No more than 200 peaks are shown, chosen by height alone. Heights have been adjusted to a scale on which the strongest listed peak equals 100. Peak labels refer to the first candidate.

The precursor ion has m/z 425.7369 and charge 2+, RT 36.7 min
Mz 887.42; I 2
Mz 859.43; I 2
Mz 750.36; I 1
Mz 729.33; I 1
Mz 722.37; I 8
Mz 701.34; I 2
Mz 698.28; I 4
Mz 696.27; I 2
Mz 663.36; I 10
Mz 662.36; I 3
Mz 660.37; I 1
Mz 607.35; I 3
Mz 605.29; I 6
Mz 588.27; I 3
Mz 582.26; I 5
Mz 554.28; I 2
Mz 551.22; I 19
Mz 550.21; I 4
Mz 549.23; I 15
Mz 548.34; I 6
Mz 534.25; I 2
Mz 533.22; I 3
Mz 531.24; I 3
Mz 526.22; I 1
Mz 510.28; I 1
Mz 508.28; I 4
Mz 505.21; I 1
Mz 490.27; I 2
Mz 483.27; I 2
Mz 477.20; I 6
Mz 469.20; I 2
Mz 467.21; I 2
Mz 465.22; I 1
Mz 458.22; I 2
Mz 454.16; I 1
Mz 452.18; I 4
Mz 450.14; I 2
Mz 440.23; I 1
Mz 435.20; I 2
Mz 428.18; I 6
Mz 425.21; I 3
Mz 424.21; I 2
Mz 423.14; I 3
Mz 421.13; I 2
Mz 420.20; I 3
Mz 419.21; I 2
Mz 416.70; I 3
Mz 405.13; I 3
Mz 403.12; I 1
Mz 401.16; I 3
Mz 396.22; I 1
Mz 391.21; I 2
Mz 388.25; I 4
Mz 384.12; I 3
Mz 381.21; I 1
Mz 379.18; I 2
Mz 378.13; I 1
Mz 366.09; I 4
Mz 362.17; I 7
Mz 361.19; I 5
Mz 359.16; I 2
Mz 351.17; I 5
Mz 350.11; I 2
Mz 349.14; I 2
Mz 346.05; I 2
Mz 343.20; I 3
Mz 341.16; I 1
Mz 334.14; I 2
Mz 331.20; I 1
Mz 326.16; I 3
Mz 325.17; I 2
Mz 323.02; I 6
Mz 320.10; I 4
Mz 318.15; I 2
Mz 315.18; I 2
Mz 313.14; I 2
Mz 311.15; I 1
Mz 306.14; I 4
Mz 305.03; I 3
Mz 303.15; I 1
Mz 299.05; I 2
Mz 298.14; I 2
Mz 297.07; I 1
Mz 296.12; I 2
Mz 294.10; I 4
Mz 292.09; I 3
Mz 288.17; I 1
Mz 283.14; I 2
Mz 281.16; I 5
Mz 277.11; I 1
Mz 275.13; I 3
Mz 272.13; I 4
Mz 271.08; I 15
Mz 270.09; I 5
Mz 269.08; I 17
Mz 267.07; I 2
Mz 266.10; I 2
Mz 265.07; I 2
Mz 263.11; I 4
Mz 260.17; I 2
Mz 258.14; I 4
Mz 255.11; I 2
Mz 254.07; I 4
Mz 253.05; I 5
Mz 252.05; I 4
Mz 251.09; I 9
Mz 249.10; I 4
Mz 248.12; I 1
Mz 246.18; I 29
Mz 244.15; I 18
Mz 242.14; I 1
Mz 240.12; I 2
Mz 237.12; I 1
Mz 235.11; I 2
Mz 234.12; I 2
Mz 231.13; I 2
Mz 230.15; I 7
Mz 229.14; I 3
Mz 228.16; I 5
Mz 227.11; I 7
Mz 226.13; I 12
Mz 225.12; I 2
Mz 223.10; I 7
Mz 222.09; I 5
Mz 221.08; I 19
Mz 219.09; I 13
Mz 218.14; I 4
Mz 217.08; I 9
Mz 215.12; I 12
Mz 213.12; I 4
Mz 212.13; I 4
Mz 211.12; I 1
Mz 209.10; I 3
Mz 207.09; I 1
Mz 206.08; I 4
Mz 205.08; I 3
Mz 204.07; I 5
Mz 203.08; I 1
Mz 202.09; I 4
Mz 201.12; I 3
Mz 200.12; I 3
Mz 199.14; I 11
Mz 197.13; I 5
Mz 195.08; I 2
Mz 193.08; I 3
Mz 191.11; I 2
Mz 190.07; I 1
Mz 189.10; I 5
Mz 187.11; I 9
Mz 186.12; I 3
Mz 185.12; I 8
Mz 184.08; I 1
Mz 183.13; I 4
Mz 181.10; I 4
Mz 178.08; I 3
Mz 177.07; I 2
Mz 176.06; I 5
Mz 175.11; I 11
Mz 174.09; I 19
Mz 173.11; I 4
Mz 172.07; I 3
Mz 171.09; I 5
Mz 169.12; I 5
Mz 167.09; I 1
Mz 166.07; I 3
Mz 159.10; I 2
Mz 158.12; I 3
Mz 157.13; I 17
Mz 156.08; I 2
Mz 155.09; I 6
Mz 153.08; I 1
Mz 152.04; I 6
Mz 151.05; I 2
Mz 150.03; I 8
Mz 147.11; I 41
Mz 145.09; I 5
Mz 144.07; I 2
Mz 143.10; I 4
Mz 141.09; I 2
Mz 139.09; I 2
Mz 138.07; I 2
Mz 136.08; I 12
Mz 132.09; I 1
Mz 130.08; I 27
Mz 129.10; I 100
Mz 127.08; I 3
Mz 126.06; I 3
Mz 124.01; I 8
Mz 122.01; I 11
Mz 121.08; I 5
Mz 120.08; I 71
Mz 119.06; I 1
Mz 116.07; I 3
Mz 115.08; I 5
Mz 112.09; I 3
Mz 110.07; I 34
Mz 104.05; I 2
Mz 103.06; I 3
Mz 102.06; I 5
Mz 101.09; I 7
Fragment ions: 147.11 y1 +K; 246.18 y2 +V; 508.28 y4 +FD; 607.35 y5 +V; 722.37 y6 +D; 343.20 b3 +KDV; 490.27 b4 +F; 605.29 b5 +D; 303.15 b5^2+; 129.10 y1-H2O; 237.12 b4-NH3^2+; 588.27 b5-NH3; 120.08 immonium F; 121.08 immonium F iso1
Match: KDVFDVK [95%]
Molecular formula: C39H63N9O12
Mass error: -0.4 ppm
Bond coverage: 6 of 6
From protein: SHSP domain-containing protein (KY290_034691, A0ABQ7U5R2)
Species: Solanum tuberosum
Observed mass: 849.459 Da
Residues whose order the peaks leave open: none

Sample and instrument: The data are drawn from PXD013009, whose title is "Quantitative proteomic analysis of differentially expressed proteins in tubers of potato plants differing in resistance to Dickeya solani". Sample source (organism): Solanum tuberosum. The sample: material: tuber tissue. Proteins were cut into peptides with trypsin. Run on Q Exactive.